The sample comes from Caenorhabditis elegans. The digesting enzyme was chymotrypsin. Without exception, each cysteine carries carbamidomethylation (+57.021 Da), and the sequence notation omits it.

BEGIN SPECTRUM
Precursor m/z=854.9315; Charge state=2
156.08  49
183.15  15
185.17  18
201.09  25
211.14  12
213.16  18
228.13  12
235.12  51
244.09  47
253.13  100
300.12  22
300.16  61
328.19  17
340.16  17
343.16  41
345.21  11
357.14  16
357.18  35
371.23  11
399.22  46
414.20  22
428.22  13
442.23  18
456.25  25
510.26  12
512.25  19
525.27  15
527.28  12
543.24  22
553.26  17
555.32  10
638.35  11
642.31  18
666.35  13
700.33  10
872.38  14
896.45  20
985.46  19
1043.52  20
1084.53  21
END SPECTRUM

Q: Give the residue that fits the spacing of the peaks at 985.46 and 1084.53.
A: A gap of 99.07 fits valine (V), residue mass 99.07.

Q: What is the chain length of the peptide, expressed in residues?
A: Its length is 17 residues.

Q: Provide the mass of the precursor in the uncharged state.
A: It is 1707.848 Da, since (m/z − 1.00728) × 2 gives that value.

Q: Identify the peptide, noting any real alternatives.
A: LPSDGPVFGDVITASPH [99%]

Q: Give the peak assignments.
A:
- 156.08: y1
- 253.13: y2
- 340.16: y3
- 512.25: y5
- 896.45: y9
- 1043.52: y10
- 211.14: b2
- 666.35: b7
- 985.46: b10
- 1084.53: b11
- 235.12: y2-H2O
- 183.15: a2
- 638.35: a7
- 300.12: internal PSD
- 328.19: internal DVI
- 357.14: internal PSDG
- 357.18: internal TASP
- 553.26: internal PSDGPV